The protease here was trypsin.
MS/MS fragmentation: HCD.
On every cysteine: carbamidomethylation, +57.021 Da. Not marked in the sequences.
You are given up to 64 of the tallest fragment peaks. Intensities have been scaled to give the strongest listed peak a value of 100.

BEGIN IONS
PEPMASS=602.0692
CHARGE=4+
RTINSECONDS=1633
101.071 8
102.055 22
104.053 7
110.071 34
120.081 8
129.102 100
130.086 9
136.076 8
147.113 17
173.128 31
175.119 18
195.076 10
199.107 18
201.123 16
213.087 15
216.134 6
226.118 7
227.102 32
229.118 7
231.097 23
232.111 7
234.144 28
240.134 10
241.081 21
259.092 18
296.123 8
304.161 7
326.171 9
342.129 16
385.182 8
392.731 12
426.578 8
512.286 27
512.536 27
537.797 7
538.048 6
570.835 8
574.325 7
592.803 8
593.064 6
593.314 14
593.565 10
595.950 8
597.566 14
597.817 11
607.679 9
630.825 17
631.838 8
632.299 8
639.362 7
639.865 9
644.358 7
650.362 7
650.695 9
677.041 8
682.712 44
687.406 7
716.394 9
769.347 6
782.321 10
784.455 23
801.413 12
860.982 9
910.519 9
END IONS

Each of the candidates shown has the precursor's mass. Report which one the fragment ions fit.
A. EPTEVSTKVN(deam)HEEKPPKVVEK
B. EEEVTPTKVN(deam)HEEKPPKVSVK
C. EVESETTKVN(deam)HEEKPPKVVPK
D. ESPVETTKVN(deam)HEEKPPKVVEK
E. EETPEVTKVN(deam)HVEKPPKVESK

E. Matched b and y fragment ions: 3 for A, 8 for B, 2 for C, 1 for D and 15 for E.

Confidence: almost certain
Fragment assignments:
mz,ion
147.11,y(1)+
234.14,y(2)+
687.41,y(6)+
784.46,y(7)+
392.73,y(7)++
570.84,y(10)++
639.36,y(11)++
426.58,y(11)+++
860.98,y(15)++
574.33,y(15)+++
910.52,y(16)++
650.36,y(17)+++
682.71,y(18)+++
512.29,y(18)++++
716.39,y(19)+++
259.09,b(2)+
129.10,y(1)-H2O+
130.09,y(1)-NH3+
216.13,y(2)-H2O+
241.08,b(2)-H2O+
342.13,b(3)-H2O+
102.06,a(1)+
231.10,a(2)+
597.57,parent-H2O++++
597.82,parent-NH3++++
173.13,internal VT-CO
199.11,internal TP
201.12,internal VT
227.10,internal PE
229.12,internal EV
326.17,internal PEV
110.07,imm(H)
512.54,y(18)++++ 13C
639.87,y(11)++ 13C
650.70,y(17)+++ 13C